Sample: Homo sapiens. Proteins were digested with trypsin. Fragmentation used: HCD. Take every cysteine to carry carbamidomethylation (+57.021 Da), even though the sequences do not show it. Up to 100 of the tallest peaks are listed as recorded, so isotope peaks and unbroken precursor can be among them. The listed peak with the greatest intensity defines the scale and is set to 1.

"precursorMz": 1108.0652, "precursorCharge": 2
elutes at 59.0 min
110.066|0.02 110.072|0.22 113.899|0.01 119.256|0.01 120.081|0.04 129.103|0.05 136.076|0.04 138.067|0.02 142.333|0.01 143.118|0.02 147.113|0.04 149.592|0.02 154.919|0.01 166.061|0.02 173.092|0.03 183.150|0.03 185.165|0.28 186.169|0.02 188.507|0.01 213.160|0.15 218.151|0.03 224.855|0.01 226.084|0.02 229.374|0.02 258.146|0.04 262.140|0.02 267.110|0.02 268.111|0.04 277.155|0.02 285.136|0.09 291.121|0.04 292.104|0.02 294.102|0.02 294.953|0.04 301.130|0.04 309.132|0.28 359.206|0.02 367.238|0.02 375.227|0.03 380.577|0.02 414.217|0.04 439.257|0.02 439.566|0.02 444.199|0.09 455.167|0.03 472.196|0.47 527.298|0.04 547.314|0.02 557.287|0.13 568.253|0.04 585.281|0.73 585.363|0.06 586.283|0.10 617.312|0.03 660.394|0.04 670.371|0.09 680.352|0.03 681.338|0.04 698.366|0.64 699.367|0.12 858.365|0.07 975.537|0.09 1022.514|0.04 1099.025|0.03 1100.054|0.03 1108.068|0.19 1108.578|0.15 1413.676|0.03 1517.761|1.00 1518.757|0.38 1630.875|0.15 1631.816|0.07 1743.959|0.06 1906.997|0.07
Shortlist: {"NGHYIIPQMADSLDLSELAK": "99%"}
Mods: none
Calculated monoisotopic mass: 2214.0991 Da
From protein: ARF GTPase-activating protein GIT1 (GIT1, Q9Y2X7)
Location: 243-262
Organism: Homo sapiens
Measured neutral mass: 2214.116 Da
Order not shown by the fragments: N1-H3, P7-D11, S12-D14, S16-L18
Marked peaks: 110.072 [imm(H)], 129.103 [y1-H2O], 136.076 [imm(Y)], 147.113 [y1], 218.151 [y2], 277.155 [int YI], 291.121 [b3-H2O], 292.104 [b3-NH3], 301.130 [int HY], 309.132 [b3], 414.217 [int HYI], 444.199 [a4], 455.167 [b4-NH3], 472.196 [b4], 527.298 [int HYII], 547.314 [y5], 557.287 [a5], 568.253 [b5-NH3], 585.281 [b5], 586.283 [b5+i], 660.394 [y6], 670.371 [a6], 680.352 [b6-H2O], 681.338 [b6-NH3], 698.366 [b6], 699.367 [b6+i], 975.537 [y9], 1108.068 [precursor(2+)], 1108.578 [precursor(2+)+i], 1517.761 [y14], 1518.757 [y14+i], 1906.997 [y17]